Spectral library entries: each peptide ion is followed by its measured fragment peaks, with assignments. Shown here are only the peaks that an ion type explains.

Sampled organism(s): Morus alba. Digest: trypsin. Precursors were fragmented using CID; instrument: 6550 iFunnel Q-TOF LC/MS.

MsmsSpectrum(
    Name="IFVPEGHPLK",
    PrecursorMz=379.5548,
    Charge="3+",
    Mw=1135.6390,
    mz=[777.423, 760.406, 759.400, 680.377, 631.322, 551.329, 512.282, 438.752, 430.244, 389.217, 360.226, 324.130, 276.171, 261.158, 247.142, 233.164, 195.086, 147.110, 130.085, 129.102, 120.080, 102.055, 86.096, 72.081, 70.065],
    I=[32, 4, 2, 7, 5, 3, 12, 14, 5, 98, 8, 2, 9, 26, 8, 23, 4, 19, 7, 16, 22, 3, 100, 15, 10],
    label=["y7", "y7-NH3", "y7-H2O", "y6", "int PEGHPL", "y5", "y9++", "y8++", "y8-NH3++", "y7++", "b3", "int EGH", "y5++", "b2", "int FV", "a2", "int GH", "y1", "y1-NH3", "y1-H2O", "imm(F)", "imm(E)", "imm(L/I)", "imm(V)", "imm(P)"]
)
Est. probability: 0.99

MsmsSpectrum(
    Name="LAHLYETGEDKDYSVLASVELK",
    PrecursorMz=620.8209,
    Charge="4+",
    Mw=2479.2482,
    mz=[1129.510, 1014.497, 861.407, 852.393, 828.419, 826.918, 811.877, 802.875, 759.463, 727.372, 687.829, 687.331, 686.824, 646.375, 628.362, 575.342, 488.303, 435.271, 434.216, 407.275, 389.241, 380.233, 371.223, 323.686, 322.183, 288.177, 260.197, 229.119, 185.128, 159.076, 136.077, 110.069, 86.096, 72.080],
    I=[8, 6, 48, 31, 8, 5, 32, 22, 41, 12, 13, 8, 6, 63, 5, 69, 14, 12, 7, 5, 6, 14, 11, 7, 8, 6, 19, 8, 7, 12, 16, 9, 100, 90],
    label=["b10", "b9", "b15++", "b15-H2O++", "b7", "y15++", "b14++", "b14-H2O++", "y7", "b6", "b12++ 2nd isotope", "b12++ isotope", "b12++", "y6", "y6-H2O", "y5", "y4", "b4", "b8-H2O++", "a4", "y3", "y7++", "y3-H2O", "y6++", "b3", "y5++", "y2", "int VE", "b2", "int TG", "imm(Y)", "imm(H)", "imm(L/I)", "imm(V)"]
)
Est. probability: 0.99

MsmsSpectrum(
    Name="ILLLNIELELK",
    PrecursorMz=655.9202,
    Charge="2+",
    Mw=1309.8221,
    mz=[1084.662, 1051.645, 971.571, 858.493, 744.460, 680.463, 646.925, 631.369, 613.354, 453.337, 425.344, 389.233, 371.230, 340.259, 228.132, 227.175, 199.181, 147.111, 130.086, 86.096],
    I=[20, 3, 16, 11, 5, 7, 4, 7, 4, 3, 8, 4, 5, 35, 12, 100, 68, 6, 4, 76],
    label=["y9", "b9", "y8", "y7", "y6", "b6", "p-H2O++", "y5", "y5-H2O", "b4", "a4", "y3", "y3-H2O", "b3", "int LN", "b2", "a2", "y1", "y1-NH3", "imm(L/I)"]
)
Est. probability: 0.99

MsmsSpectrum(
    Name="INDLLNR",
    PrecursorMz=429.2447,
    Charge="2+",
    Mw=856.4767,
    mz=[744.396, 630.360, 569.319, 552.294, 515.329, 456.251, 439.217, 420.733, 420.235, 402.246, 385.221, 363.701, 325.145, 228.131, 211.109, 200.142, 175.120, 112.087, 86.096],
    I=[22, 28, 2, 2, 7, 2, 6, 15, 5, 16, 8, 7, 4, 29, 5, 10, 3, 2, 100],
    label=["y6", "y5", "b5", "b5-NH3", "y4", "b4", "b4-NH3", "p-NH3++", "p-H2O++", "y3", "y3-NH3", "y6-H2O++", "b3-H2O", "b2", "b2-NH3", "a2", "y1", "imm(R-NH3)", "imm(L/I)"]
)
Est. probability: 0.90
Could also be: LNDLLNR, probability 0.05